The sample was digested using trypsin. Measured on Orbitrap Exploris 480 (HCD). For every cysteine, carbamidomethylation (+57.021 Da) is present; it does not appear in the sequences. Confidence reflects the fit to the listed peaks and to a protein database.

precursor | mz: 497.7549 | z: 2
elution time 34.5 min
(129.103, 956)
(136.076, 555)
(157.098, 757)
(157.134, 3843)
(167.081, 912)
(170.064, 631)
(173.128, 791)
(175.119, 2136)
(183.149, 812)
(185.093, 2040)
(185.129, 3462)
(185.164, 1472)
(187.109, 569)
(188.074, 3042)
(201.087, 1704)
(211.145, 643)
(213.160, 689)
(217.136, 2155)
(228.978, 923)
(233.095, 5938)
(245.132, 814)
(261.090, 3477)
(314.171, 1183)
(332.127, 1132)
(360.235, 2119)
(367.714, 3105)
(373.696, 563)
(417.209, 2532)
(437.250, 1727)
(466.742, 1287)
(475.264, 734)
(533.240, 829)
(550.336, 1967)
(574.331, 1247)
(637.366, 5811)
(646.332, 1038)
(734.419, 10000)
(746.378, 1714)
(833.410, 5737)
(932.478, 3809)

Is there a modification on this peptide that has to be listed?
Negative.

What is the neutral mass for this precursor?
993.495 Da, obtained as 2 × (m/z − 1.00728).

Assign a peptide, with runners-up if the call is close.
MEPSIYVR
Reliability: confident

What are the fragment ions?
y1 at 175.119 | y3 at 437.250 | y4 at 550.336 | y5 at 637.366 | y6 at 734.419 | y6^2 at 367.714 | b2 at 261.090 | a2 at 233.095 | int(PS-CO) at 157.098 | int(PS-H2O) at 167.081 | int(PS) at 185.093 | imm Y at 136.076

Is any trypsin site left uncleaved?
No.

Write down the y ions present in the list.
y1, y3, y4, y5 and y6.

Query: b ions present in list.
b2.

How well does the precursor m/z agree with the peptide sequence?
We calculate m/z 497.7550, so the error is -0.1 ppm.